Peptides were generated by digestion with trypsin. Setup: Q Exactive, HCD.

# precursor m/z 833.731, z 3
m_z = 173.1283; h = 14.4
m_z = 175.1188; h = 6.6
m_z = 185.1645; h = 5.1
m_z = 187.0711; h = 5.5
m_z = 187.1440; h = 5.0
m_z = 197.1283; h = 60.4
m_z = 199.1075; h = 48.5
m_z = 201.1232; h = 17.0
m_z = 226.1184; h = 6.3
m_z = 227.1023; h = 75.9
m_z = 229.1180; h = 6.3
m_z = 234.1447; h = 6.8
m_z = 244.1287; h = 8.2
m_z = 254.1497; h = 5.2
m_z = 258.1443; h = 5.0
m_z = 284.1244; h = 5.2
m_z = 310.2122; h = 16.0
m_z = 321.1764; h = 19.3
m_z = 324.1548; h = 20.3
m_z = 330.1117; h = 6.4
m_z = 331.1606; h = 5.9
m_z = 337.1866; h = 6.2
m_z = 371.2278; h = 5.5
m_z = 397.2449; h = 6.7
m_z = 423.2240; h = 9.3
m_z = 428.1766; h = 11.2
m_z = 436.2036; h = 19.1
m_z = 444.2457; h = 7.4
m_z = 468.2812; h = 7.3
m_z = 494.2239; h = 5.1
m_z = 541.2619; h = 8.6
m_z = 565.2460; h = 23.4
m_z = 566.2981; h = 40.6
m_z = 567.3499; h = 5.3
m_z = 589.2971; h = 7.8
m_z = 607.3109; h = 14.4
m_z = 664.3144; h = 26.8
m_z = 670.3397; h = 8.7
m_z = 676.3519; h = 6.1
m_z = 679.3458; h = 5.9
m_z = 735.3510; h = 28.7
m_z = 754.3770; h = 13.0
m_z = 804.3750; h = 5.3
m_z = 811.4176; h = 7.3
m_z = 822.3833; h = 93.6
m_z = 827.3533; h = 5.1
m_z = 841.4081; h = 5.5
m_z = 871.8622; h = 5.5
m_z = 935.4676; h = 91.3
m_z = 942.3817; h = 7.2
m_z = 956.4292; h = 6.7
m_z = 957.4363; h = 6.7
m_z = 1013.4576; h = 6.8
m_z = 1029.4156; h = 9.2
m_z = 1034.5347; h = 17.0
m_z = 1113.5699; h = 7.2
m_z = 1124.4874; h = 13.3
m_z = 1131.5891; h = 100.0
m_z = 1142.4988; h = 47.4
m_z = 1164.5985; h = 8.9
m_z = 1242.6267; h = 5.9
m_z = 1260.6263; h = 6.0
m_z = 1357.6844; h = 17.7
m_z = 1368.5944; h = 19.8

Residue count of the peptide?
It contains 23 residues.

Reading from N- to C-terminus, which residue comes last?
K (lysine).

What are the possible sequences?
ISDKYFSDGEPEPVISAVEDSSK (secure)

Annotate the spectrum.
173.13 (a2); 187.07 (GE internal); 197.13 (PV internal); 199.11 (EP-CO internal); 201.12 (b2); 227.10 (EP internal); 229.12 (VE internal); 234.14 (y2); 244.13 (DK internal); 258.14 (SAV internal); 284.12 (GEP internal); 310.21 (PVI internal); 321.18 (y3); 324.15 (PEP internal); 331.16 (SDK internal); 371.23 (VISA internal); 397.24 (PVIS internal); 423.22 (PEPV internal); 436.20 (y4); 444.25 (b4); 468.28 (PVISA internal); 494.22 (SDKY internal); 565.25 (y5); 566.30 (y11++); 567.35 (PVISAV internal); 589.30 (b5-H2O); 607.31 (b5); 664.31 (y6); 670.34 (y13-H2O++); 679.35 (y13++); 735.35 (y7); 754.38 (b6); 804.38 (y8-H2O); 822.38 (y8); 841.41 (b7); 935.47 (y9); 956.43 (b8); 957.44 (b8 13C); 1013.46 (b9); 1034.53 (y10); 1113.57 (y11-H2O); 1124.49 (b10-H2O); 1131.59 (y11); 1142.50 (b10); 1242.63 (y12-H2O); 1260.63 (y12); 1357.68 (y13); 1368.59 (b12)